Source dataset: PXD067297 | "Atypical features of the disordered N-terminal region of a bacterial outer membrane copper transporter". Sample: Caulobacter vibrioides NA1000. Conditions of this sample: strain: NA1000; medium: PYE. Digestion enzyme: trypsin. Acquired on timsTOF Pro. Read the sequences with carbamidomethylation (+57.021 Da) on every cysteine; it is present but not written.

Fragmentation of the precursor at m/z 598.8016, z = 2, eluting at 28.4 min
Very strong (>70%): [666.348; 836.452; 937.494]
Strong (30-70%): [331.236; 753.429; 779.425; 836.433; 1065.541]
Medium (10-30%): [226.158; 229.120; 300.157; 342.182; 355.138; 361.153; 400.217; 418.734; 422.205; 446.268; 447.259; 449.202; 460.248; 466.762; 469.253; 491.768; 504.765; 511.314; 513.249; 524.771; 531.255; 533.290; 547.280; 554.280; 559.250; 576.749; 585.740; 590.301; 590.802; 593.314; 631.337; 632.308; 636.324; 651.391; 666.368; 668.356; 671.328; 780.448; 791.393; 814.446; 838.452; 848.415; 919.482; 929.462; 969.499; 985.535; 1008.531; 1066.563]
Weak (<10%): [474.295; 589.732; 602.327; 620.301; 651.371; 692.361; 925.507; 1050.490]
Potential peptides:
1) MGATGLGYDIAK (99%)
Modifications: none
Mass error: -1.7 ppm
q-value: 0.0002
Source protein: NAD(FAD)-utilizing dehydrogenase (CCNA_01545, A0A0H3C7P9)
Protein positions: 167-178
Identified fragments:
  229.120 int DI
  300.157 int DIA
  331.236 y(3)
  361.153 b(4)
  418.734 y(8)++
  446.268 y(4)
  449.202 int LGYD
  460.248 y(9)-H2O++
  469.253 y(9)++
  504.765 y(10)++
  513.249 b(6)-H2O
  524.771 y(11)-NH3++
  531.255 b(6)
  533.290 y(11)++
  666.348 y(6)
  779.425 y(7)
  836.452 y(8)
  919.482 y(9)-H2O
  937.494 y(9)
  1008.531 y(10)
  1050.490 b(11)
  1065.541 y(11)